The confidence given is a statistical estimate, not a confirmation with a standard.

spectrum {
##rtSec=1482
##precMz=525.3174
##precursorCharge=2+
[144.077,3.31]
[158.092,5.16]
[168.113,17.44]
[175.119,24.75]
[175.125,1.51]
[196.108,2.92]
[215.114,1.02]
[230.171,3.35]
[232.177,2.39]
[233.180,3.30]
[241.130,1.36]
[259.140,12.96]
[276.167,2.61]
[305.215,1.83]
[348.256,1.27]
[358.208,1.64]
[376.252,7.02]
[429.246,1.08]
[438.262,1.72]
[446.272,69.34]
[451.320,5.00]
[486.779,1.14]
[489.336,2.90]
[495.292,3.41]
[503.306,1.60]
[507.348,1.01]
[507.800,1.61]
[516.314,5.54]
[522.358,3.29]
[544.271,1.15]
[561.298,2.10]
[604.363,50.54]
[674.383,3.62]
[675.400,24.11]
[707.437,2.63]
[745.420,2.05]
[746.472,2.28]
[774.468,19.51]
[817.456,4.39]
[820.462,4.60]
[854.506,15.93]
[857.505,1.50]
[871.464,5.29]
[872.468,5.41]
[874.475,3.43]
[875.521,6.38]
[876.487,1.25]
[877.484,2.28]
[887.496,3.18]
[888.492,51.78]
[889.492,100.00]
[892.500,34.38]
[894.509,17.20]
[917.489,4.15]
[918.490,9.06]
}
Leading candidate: (+304.21)-ALDAVTR (99%)
Modified residues: a TMTpro tag on the N-terminus
Matched intensity: 43%
Bonds covered: 6 of 6
From protein: Glycerol-3-phosphate dehydrogenase, mitochondrial (Gpd2, Q64521)
Protein positions: 85-91
Protein's organism: Mus musculus
Precursor neutral mass: 1048.620 Da
Peptide ends: one end was not made by the enzyme
Assigned peaks:
* 158.092 = y1-NH3+
* 175.119 = y1+
* 259.140 = y2-NH3+
* 276.167 = y2+
* 305.215 = cleaved tag
* 348.256 = a1+
* 358.208 = y3-NH3+
* 376.252 = b1+
* 429.246 = y4-NH3+
* 446.272 = y4+
* 489.336 = b2+
* 516.314 = prec-H2O++
* 544.271 = y5-NH3+
* 561.298 = y5+
* 604.363 = b3+
* 674.383 = y6+
* 675.400 = b4+
* 746.472 = a5+
* 774.468 = b5+
* 857.505 = b6-H2O+
* 875.521 = b6+

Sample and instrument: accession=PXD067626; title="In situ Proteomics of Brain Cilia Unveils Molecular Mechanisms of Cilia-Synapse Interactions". The specimen is from Mus musculus. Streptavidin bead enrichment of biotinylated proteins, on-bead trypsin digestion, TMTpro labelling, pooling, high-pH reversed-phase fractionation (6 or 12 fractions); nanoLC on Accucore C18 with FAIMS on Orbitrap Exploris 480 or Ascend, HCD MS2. Sample conditions: extract: streptavidin-enriched biotinylated proteins; fraction: fraction 7. The proteins underwent trypsin digestion. Precursors were fragmented using HCD.